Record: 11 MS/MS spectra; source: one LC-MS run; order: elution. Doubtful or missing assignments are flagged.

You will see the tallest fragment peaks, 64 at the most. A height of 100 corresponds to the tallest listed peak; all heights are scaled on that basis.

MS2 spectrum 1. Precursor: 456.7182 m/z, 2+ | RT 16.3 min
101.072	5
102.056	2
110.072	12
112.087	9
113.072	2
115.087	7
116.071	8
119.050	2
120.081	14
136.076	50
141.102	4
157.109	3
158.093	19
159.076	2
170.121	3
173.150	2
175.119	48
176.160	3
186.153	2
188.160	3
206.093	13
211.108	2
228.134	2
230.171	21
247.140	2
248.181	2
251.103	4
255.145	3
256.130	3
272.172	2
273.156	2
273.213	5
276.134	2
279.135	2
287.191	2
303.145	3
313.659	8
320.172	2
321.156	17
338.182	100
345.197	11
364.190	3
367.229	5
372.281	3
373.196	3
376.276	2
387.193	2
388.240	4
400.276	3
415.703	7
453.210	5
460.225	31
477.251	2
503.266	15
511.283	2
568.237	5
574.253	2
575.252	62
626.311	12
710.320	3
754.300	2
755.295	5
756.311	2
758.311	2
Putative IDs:
- (+42.01)-M(+15.99)NAVTYR	more likely than not, 75%
Peak identities: 338.182 = y2; 575.252 = b5; 136.076 = imm(Y); 175.119 = y1; 158.093 = y1-NH3; 321.156 = y2-NH3; 112.087 = imm(R-NH3); 157.109 = y1-H2O; 320.172 = y2-H2O

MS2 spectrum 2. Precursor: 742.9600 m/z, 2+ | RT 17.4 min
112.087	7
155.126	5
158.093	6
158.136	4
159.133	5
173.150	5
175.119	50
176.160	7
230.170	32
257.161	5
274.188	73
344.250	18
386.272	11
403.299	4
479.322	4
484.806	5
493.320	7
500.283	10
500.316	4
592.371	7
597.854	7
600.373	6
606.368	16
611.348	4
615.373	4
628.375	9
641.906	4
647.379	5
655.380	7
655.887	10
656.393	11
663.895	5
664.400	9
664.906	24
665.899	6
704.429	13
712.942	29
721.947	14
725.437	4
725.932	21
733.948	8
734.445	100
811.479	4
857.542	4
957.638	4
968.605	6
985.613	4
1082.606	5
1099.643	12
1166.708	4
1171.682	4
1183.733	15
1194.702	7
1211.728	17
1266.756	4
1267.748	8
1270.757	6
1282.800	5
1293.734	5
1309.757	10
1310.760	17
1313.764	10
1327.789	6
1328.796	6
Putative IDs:
- (+229.16)-RNQK(+229.16)PEVR	almost certain, 99%
Modifications: a TMT 6/10/11-plex tag on the N-terminus and a TMT 6/10/11-plex tag on K4
Molecular formula: C58[13C]8H115N19[15N]2O17
Precursor mass error: +4.4 ppm
Cleavages seen: 6 of 7
Protein: Large ribosomal subunit protein eL24 (Rpl24, Q8BP67)
Peak identities: 734.445 = precursor-NH3++; 274.188 = y2; 175.119 = y1; 230.170 = whole tag; 1211.728 = b6; 606.368 = b6++; 1183.733 = a6; 1099.643 = y7; 386.272 = b1; 500.283 = y4; 628.375 = b3; 733.948 = precursor-H2O++; 597.854 = b6-NH3++; 1194.702 = b6-NH3; 112.087 = imm(R-NH3); 493.320 = b4++; 968.605 = b4-NH3; 600.373 = a3; 158.093 = y1-NH3; 484.806 = b4-NH3++; 257.161 = y2-NH3; 611.348 = b3-NH3; 857.542 = y5; 500.316 = b2

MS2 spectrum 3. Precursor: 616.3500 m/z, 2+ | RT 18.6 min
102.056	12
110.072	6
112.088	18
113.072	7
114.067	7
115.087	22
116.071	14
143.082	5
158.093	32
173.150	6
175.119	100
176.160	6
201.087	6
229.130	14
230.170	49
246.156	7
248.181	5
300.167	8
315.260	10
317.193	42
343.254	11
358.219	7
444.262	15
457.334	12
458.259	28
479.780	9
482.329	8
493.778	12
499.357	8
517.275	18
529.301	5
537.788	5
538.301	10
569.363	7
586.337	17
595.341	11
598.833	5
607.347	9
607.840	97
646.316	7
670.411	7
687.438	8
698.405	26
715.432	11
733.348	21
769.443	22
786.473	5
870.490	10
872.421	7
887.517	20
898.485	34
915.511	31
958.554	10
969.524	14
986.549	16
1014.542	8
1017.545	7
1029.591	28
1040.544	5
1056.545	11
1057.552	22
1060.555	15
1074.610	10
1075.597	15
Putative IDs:
- (+229.16)-LRSEAEAAR	highly likely, 90%
Modifications: a TMT 6/10/11-plex tag on the N-terminus
Molecular formula: C48[13C]4H91N16[15N]O17
Precursor mass error: -2.3 ppm
Cleavages seen: 8 of 8
Protein: Plectin (Plec, Q9QXS1)
Peak identities: 175.119 = y1; 607.840 = precursor-NH3++; 230.170 = whole tag; 317.193 = y3; 898.485 = b6-NH3; 158.093 = y1-NH3; 915.511 = b6; 458.259 = b6++; 698.405 = b4-NH3; 769.443 = b5-NH3; 115.087 = int AA-CO; 733.348 = y7; 887.517 = a6; 517.275 = y5; 112.088 = imm(R-NH3); 986.549 = b7; 229.130 = y2-NH3; 969.524 = b7-NH3; 102.056 = imm(E); 493.778 = b7++; 343.254 = b1; 715.432 = b4; 315.260 = a1; 958.554 = a7; 607.347 = precursor-H2O++; 482.329 = b2-NH3; 300.167 = y3-NH3; 499.357 = b2; 687.438 = a4; 246.156 = y2; 569.363 = b3-NH3; 358.219 = b4++; 872.421 = y8-NH3; 646.316 = y6; 201.087 = int EA; 143.082 = int AA; 529.301 = b8++; 786.473 = b5

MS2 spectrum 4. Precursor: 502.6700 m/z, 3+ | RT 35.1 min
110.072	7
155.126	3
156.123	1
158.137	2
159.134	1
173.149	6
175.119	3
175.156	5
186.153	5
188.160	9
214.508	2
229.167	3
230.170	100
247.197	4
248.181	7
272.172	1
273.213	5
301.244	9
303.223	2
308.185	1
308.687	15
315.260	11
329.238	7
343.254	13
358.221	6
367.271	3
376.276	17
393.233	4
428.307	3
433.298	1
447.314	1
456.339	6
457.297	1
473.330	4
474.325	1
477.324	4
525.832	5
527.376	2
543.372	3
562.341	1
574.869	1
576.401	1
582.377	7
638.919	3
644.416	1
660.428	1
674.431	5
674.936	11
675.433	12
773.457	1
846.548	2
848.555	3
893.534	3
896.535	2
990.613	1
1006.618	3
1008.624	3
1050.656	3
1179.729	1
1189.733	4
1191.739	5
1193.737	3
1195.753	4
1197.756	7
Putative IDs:
- (+229.16)-IISTEK(+229.16)K(+229.16)	almost certain, 99%
Modifications: a TMT 6/10/11-plex tag on the N-terminus, a TMT 6/10/11-plex tag on K6 and a TMT 6/10/11-plex tag on K7
Molecular formula: C60[13C]12H127N12[15N]3O18
Precursor mass error: +5.6 ppm
Cleavages seen: 6 of 6
Protein: Titin (Ttn, A2ASS6)
Peak identities: 230.170 = whole tag; 376.276 = y1; 343.254 = b1; 315.260 = a1; 582.377 = y6++; 456.339 = b2; 525.832 = y5++; 543.372 = b3; 1050.656 = y5; 367.271 = y2++; 644.416 = b4; 773.457 = b5

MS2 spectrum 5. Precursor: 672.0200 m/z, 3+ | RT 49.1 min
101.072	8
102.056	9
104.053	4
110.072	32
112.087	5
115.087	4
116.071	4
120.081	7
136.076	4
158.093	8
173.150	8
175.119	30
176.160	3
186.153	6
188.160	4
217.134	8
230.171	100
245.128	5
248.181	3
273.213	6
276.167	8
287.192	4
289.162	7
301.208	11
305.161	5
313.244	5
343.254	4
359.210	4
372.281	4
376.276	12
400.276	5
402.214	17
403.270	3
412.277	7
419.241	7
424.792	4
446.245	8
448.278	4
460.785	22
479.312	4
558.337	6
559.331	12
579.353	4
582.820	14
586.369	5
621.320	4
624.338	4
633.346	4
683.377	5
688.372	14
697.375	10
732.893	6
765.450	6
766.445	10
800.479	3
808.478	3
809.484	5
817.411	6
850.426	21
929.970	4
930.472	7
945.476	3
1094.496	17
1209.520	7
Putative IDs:
- (+229.16)-AFK(+229.16)DEDTQAMPFR	almost certain, 99%
Modifications: a TMT 6/10/11-plex tag on the N-terminus and a TMT 6/10/11-plex tag on K3
Molecular formula: C84[13C]8H142N20[15N]2O26S
Precursor mass error: -0.7 ppm
Cleavages seen: 10 of 12
Protein: Ovalbumin (SERPINB14, P01012)
Peak identities: 230.171 = whole tag; 175.119 = y1; 460.785 = b4++; 850.426 = y7; 1094.496 = y9; 402.214 = y3-NH3; 582.820 = b6++; 688.372 = b8-H2O++; 301.208 = b1; 697.375 = b8++; 102.056 = imm(E); 158.093 = y1-NH3; 101.072 = imm(Q); 120.081 = imm(F); 419.241 = y3; 1209.520 = y10; 732.893 = b9++; 273.213 = a1; 112.087 = imm(R-NH3); 305.161 = y2-NH3; 448.278 = b2; 104.053 = imm(M); 621.320 = y5; 633.346 = b7++; 624.338 = b7-H2O++; 403.270 = b3++
Apparently also in the isolation window: (+229.16)-SELEEQQMHLNVGLR [z=3] - 446.245 = b2; 558.337 = y5; 559.331 = b3; 808.478 = y7; 817.411 = b5; 945.476 = b6

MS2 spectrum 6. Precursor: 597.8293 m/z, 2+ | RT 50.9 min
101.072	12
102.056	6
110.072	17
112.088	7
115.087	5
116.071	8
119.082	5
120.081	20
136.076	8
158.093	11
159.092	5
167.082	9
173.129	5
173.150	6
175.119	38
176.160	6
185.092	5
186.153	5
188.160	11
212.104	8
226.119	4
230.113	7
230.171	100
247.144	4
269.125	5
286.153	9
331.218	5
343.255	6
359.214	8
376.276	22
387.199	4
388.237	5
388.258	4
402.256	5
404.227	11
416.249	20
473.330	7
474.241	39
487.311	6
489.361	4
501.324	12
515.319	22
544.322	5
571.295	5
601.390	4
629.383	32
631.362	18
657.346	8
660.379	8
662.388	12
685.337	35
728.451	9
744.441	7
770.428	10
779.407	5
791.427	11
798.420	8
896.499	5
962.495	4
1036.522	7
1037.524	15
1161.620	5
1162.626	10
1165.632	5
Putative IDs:
- (+229.16)-WVFETQR	almost certain, 98%
Modifications: a TMT 6/10/11-plex tag on the N-terminus
Molecular formula: C53[13C]4H84N13[15N]O14
Precursor mass error: +3.7 ppm
Cleavages seen: 5 of 6
Protein: Xin actin-binding repeat-containing protein 2 (Xirp2, Q4U4S6)
Peak identities: 230.171 = whole tag; 175.119 = y1; 515.319 = b2; 416.249 = b1; 120.081 = imm(F); 101.072 = imm(Q); 662.388 = b3; 404.227 = y3; 791.427 = b4; 158.093 = y1-NH3; 286.153 = y2-NH3; 112.088 = imm(R-NH3); 102.056 = imm(E); 779.407 = y6; 159.092 = imm(W); 387.199 = y3-NH3; 388.258 = a1

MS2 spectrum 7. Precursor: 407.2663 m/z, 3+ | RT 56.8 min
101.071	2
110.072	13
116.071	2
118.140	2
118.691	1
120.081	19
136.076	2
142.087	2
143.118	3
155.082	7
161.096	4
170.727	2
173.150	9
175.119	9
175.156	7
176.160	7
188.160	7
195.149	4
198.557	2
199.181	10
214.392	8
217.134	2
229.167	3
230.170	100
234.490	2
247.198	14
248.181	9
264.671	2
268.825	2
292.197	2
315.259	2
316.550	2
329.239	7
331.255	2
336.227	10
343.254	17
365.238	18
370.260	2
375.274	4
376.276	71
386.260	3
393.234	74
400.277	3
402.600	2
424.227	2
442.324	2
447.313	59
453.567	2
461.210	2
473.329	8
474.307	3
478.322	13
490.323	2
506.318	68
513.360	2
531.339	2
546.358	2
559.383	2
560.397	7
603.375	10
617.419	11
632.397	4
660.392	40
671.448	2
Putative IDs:
- (+229.16)-YLPGLAK(+229.16)	almost certain, 98%
Modifications: a TMT 6/10/11-plex tag on the N-terminus and a TMT 6/10/11-plex tag on K7
Molecular formula: C53[13C]8H100N10[15N]2O13
Precursor mass error: +2.4 ppm
Cleavages seen: 6 of 6
Protein: Glutaryl-CoA dehydrogenase, mitochondrial (Gcdh, Q60759)
Peak identities: 230.170 = whole tag; 393.234 = b1; 376.276 = y1; 506.318 = b2; 447.313 = y2; 660.392 = b4; 365.238 = a1; 478.322 = a2; 617.419 = y4; 603.375 = b3; 560.397 = y3; 155.082 = int PG; 632.397 = a4; 136.076 = imm(Y)

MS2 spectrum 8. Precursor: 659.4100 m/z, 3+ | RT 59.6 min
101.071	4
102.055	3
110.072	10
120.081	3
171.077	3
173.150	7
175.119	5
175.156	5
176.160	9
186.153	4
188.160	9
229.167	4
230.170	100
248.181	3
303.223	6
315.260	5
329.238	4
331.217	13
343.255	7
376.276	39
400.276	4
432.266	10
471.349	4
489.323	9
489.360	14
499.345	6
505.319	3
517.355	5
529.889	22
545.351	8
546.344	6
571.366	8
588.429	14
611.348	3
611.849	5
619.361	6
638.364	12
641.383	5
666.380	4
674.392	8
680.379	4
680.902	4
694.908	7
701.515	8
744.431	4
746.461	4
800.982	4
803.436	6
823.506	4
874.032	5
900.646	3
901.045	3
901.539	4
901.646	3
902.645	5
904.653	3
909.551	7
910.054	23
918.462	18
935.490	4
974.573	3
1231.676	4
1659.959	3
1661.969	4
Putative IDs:
- (+229.16)-TTIEEDK(+229.16)IVLK(+229.16)	highly likely, 90%
Modifications: a TMT 6/10/11-plex tag on the N-terminus, a TMT 6/10/11-plex tag on K7 and a TMT 6/10/11-plex tag on K11
Molecular formula: C81[13C]12H161N16[15N]3O26
Precursor mass error: -4.7 ppm
Cleavages seen: 10 of 10
Protein: Actin-histidine N-methyltransferase (Setd3, Q91WC0)
Peak identities: 230.170 = whole tag; 376.276 = y1; 529.889 = y5++; 918.462 = b6; 489.360 = y2; 588.429 = y3; 331.217 = b1; 638.364 = b7++; 432.266 = b2; 674.392 = b4; 701.515 = y4; 545.351 = b3; 694.908 = b8++; 803.436 = b5; 303.223 = a1; 517.355 = a3; 471.349 = y2-H2O; 800.982 = b10++; 823.506 = y10++; 102.055 = imm(E)

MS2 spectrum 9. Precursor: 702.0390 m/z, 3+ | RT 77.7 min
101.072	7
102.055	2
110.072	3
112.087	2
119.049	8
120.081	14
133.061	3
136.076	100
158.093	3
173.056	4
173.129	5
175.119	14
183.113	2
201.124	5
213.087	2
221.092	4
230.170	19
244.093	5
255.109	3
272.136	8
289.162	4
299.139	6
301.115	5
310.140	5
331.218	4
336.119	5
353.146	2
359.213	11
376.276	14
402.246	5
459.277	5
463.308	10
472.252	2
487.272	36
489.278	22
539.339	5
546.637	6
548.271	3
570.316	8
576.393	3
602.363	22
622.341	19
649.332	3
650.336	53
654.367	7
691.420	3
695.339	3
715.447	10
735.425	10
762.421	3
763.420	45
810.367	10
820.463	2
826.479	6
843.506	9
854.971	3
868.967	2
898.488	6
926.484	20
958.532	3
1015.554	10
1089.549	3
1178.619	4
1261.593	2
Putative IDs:
- (+229.16)-EQYLYYGDQLLSLNR	almost certain, 99%
Modifications: a TMT 6/10/11-plex tag on the N-terminus
Molecular formula: C93[13C]4H147N22[15N]O29
Precursor mass error: +5.3 ppm
Cleavages seen: 14 of 14
Protein: Tryptase beta-2 (Tpsb2, P21845)
Peak identities: 136.076 = imm(Y); 650.336 = b3; 763.420 = b4; 487.272 = b2; 602.363 = y5; 489.278 = y4; 926.484 = b5; 230.170 = whole tag; 622.341 = a3; 175.119 = y1; 359.213 = b1; 715.447 = y6; 1015.554 = y9; 735.425 = a4; 843.506 = y7; 272.136 = y2-NH3; 101.072 = imm(Q); 826.479 = y7-NH3; 898.488 = a5; 201.124 = int LS; 173.129 = int LS-CO; 459.277 = a2; 301.115 = int GDQ; 336.119 = int YGD; 402.246 = y3; 244.093 = int DQ; 289.162 = y2; 173.056 = int GD; 331.218 = a1; 221.092 = int YG; 1178.619 = y10; 958.532 = y8; 158.093 = y1-NH3; 1089.549 = b6; 472.252 = y4-NH3; 1261.593 = b8; 112.087 = imm(R-NH3); 183.113 = int LS-H2O; 102.055 = imm(E)

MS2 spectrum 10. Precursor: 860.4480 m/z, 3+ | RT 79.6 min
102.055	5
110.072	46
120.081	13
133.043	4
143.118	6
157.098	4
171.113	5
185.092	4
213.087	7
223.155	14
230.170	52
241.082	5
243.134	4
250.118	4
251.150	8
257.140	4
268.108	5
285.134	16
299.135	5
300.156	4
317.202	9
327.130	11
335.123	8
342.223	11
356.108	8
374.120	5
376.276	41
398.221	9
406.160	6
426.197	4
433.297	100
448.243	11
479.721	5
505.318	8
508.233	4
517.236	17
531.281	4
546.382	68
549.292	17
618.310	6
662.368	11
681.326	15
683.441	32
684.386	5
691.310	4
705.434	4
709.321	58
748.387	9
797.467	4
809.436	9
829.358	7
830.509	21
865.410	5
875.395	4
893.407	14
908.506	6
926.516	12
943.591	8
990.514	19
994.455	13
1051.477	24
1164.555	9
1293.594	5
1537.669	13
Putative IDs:
- (+229.16)-SMTC(+57.02)PSTGLEEDVLFHIGK(+229.16)	almost certain, 99%
Modifications: a TMT 6/10/11-plex tag on the N-terminus, carbamidomethylation on C4 and a TMT 6/10/11-plex tag on K19
Molecular formula: C107[13C]8H185N25[15N]2O35S2
Precursor mass error: +1.7 ppm
Cleavages seen: 16 of 18
Protein: 2-oxoglutarate dehydrogenase complex component E1 (Ogdh, Q60597)
Peak identities: 433.297 = y2; 546.382 = y3; 709.321 = b4; 230.170 = whole tag; 110.072 = imm(H); 376.276 = y1; 683.441 = y4; 1051.477 = b8; 830.509 = y5; 549.292 = b3; 285.134 = int FH; 681.326 = a4; 893.407 = b6; 223.155 = int HI-CO; 1537.669 = b12; 120.081 = imm(F); 994.455 = b7; 342.223 = y4++; 448.243 = b2; 317.202 = b1; 1164.555 = b9; 398.221 = int LFH; 356.108 = int EED-H2O; 943.591 = y6; 251.150 = int HI; 143.118 = int GL-CO; 865.410 = a6; 171.113 = int GL; 1293.594 = b10; 102.055 = imm(E); 374.120 = int EED; 257.140 = int FH-CO; 875.395 = b6-H2O; 133.043 = imm(C(cam)); 691.310 = b4-H2O; 185.092 = int PS; 300.156 = int GLE; 157.098 = int PS-CO; 243.134 = int LE; 531.281 = b3-H2O
Apparently also in the isolation window: (+229.16)-GM(+15.99)SLNLEPDNVGVVVFGNDK(+229.16) [z=3] - 662.368 = y4; 748.387 = b5; 809.436 = y5; 908.506 = y6; 990.514 = b7

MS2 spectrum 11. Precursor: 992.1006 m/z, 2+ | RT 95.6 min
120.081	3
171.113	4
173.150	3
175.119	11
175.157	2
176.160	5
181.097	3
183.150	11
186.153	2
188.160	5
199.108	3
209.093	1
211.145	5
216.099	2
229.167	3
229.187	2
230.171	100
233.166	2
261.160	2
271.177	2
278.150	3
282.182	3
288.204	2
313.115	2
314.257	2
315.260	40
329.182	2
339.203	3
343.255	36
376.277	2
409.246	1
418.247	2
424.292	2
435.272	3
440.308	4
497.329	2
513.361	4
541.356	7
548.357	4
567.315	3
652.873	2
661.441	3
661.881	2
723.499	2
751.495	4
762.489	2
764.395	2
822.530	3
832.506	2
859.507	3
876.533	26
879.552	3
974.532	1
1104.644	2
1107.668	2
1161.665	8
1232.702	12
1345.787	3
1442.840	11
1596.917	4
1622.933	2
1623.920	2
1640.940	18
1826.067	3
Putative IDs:
- (+229.16)-LPTPIAGLDNTILFLR	almost certain, 99%
Modifications: a TMT 6/10/11-plex tag on the N-terminus
Molecular formula: C90[13C]4H156N21[15N]O24
Precursor mass error: +5.0 ppm
Cleavages seen: 14 of 15
Protein: LIM and calponin homology domains-containing protein 1 (Limch1, Q3UH68)
Peak identities: 230.171 = whole tag; 315.260 = a1; 343.255 = b1; 876.533 = y7; 1640.940 = y15; 1232.702 = y11; 183.150 = int PI-CO; 175.119 = y1; 1442.840 = y13; 1161.665 = y10; 541.356 = b3; 211.145 = int PI; 548.357 = y4; 171.113 = int GL; 751.495 = b5; 513.361 = a3; 440.308 = b2; 282.182 = int PIA; 1345.787 = y12; 181.097 = int PT-H2O; 567.315 = int PIAGLD; 435.272 = y3; 199.108 = int PT; 661.441 = y5; 120.081 = imm(F); 859.507 = y7-NH3; 339.203 = int PIAG; 822.530 = b6; 879.552 = b7; 723.499 = a5; 1107.668 = b9; 762.489 = y6; 418.247 = y3-NH3; 288.204 = y2; 271.177 = y2-NH3; 233.166 = int LF-CO; 261.160 = int LF; 1623.920 = y15-NH3; 329.182 = int NTI; 1104.644 = y9; 1622.933 = y15-H2O; 216.099 = int NT; 974.532 = y8-NH3; 409.246 = int PTPI

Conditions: The sample was obtained from Mus musculus. Proteins were subjected to digestion with trypsin. Data were collected on Q Exactive HF.